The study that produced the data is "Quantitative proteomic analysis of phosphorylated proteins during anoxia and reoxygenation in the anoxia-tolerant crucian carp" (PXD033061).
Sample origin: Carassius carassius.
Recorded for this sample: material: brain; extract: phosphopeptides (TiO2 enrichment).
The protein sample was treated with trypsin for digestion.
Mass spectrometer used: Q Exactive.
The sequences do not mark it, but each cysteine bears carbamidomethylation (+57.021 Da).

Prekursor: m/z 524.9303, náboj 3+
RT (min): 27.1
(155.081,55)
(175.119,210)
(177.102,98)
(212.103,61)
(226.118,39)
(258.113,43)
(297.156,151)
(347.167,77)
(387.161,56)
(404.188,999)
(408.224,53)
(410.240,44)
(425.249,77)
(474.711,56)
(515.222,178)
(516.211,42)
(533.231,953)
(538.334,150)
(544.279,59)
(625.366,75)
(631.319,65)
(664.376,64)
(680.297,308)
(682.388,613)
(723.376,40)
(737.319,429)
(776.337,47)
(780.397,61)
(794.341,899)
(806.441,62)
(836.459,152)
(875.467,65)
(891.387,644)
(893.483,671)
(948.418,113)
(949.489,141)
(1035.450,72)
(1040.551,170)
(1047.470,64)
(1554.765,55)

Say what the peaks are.
175.119 [y1 +R], 347.167 [y3 +GD], 404.188 [y4 +G], 533.231 [y5 +E], 680.297 [y6 +F], 737.319 [y7 +G], 794.341 [y8 +G], 891.387 [y9 +P], 948.418 [y10 +G], 474.711 [y10 2+], 1035.450 [y11 +S], 425.249 [b4], 538.334 [b5 +I], 625.366 [b6 +S], 682.388 [b7 +G], 836.459 [b9 +PG], 893.483 [b10 +G], 1040.551 [b11 +F], 387.161 [y4-NH3], 515.222 [y5-H2O], 258.113 [y5-H2O 2+], 776.337 [y8-H2O], 408.224 [b4-NH3], 664.376 [b7-H2O], 875.467 [b10-H2O], 155.081 [int(GP)], 212.103 [int(GPG)], 297.156 [int(PAQ)], 410.240 [int(PAQI)]

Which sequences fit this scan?
KPAQISGPGGFEGGDR (high)

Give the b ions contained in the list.
b4, b5, b6, b7, b9, b10 and b11.

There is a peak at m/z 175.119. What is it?
The peak at m/z 175.119 belongs to y1, i.e. the last residue (R), charge 1+.

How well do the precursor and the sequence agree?
Error in ppm: -0.1 (calculated m/z 524.9303).

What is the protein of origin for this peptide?
Nectin 1b (nectin1b, A0A6P6RDM8, Carassius auratus), residues 425 to 440.